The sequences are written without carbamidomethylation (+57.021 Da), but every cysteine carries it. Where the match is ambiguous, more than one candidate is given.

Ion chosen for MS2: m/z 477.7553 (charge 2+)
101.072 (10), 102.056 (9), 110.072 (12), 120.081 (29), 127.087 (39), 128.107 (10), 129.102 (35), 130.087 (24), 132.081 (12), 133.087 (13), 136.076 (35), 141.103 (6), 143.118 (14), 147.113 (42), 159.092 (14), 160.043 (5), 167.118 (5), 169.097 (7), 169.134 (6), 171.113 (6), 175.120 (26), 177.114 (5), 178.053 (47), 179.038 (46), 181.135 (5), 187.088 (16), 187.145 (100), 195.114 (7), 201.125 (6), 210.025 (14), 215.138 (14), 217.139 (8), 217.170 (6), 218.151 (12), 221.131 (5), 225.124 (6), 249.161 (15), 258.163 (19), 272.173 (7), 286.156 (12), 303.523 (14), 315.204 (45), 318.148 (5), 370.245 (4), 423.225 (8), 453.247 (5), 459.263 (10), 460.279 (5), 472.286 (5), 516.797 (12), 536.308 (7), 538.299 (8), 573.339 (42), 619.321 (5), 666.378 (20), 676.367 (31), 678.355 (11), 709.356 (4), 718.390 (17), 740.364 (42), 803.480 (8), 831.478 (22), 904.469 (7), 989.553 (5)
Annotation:
102.056 → imm. E
120.081 → imm. F
129.102 → y1-H2O
130.087 → y1-NH3
147.113 → y1
187.145 → a2
215.138 → b2
318.148 → int LGM(ox)
423.225 → y3
536.308 → y4
676.367 → y6-CH4SO
740.364 → y6
Potential peptides:
1. TLGM(ox)IFEK - 0.98
Mods: oxidation on M4; Chemical formula: C43H71N9O13S; Error: +7.2 ppm; Bonds covered: 4 of 7; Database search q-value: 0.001; Source protein: Ornithine carbamoyltransferase (argF, A0ABT6TU46); Location: 58-65; Measured neutral mass: 953.496 Da; Stretches of unproven order: T1-L2, G3-M4, F6-E7

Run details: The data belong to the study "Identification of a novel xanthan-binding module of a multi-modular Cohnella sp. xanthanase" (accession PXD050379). Organism: Cohnella sp. Recorded for this sample: strain: 56 VKM B-36720; genome: JAZDQE000000000; material: culture supernatant (secretome); extract: in-gel tryptic digest. Enzymatic digestion was performed using trypsin. The peptide ions were fragmented by HCD; the mass spectrometer was Q Exactive HF.